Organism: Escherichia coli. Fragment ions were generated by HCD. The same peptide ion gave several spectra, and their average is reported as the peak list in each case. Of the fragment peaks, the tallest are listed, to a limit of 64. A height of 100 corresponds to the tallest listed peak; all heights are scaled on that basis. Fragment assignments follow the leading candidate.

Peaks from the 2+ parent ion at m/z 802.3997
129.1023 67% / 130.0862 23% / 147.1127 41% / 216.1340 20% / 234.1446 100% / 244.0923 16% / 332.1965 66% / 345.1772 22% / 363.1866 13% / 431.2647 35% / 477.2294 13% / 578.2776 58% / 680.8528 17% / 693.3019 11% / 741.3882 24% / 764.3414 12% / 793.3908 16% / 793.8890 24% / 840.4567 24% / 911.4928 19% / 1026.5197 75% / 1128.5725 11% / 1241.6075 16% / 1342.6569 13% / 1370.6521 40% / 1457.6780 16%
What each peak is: 147.11 -> y(1) +K; 234.14 -> y(2) +S; 363.19 -> y(3) +E; 477.23 -> y(4) +N; 578.28 -> y(5) +T; 693.30 -> y(6) +D; 764.34 -> y(7) +A; 680.85 -> y(12)^2+; 244.09 -> b(3) +GGE; 741.39 -> b(7); 840.46 -> b(8) +V; 911.49 -> b(9) +A; 1026.52 -> b(10) +D; 1241.61 -> b(12) +TN; 1370.65 -> b(13) +E; 1457.68 -> b(14) +S; 129.10 -> y(1)-H2O; 130.09 -> y(1)-NH3; 216.13 -> y(2)-H2O; 345.18 -> y(3)-H2O; 1342.66 -> a(13); 793.39 -> p-H2O^2+; 793.89 -> p-NH3^2+
Leading candidate: GGELRVEVADTNESK (99%)
Mods: none
Chemical formula: C65H110N20O27
Backbone bonds with an ion: 9 of 14
Protein match: Ribosomal RNA large subunit methyltransferase M (rlmM, P0ADR6)
Protein positions: 100-114
Taxon: Escherichia coli
Residues whose order the peaks leave open: G1-E3, L4-E7